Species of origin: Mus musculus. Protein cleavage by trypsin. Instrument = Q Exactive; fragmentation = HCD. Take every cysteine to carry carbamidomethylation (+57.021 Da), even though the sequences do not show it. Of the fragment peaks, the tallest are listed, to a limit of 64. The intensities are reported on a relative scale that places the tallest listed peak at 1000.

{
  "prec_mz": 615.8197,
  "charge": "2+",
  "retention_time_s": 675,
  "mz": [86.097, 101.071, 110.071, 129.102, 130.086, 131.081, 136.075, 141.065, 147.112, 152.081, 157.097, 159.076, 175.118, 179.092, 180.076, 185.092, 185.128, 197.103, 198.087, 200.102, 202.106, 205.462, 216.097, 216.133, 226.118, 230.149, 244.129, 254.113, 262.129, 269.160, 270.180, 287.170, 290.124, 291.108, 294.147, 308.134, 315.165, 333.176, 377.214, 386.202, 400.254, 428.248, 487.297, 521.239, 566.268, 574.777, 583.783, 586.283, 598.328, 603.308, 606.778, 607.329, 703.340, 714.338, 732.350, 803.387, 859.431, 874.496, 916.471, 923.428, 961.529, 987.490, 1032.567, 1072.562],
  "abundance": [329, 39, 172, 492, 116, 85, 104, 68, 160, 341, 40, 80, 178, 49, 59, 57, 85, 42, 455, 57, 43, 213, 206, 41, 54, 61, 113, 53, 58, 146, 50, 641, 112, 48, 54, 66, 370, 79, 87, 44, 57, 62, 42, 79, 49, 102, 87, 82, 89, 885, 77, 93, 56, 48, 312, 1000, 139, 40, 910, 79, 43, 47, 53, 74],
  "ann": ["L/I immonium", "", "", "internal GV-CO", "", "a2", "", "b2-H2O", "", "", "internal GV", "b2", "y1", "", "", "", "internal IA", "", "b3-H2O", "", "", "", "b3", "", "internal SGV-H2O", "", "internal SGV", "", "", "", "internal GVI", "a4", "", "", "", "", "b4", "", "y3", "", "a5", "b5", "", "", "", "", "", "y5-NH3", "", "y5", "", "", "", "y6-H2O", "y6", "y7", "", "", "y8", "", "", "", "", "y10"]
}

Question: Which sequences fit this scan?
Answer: ASGVIAEPETTR (near certain)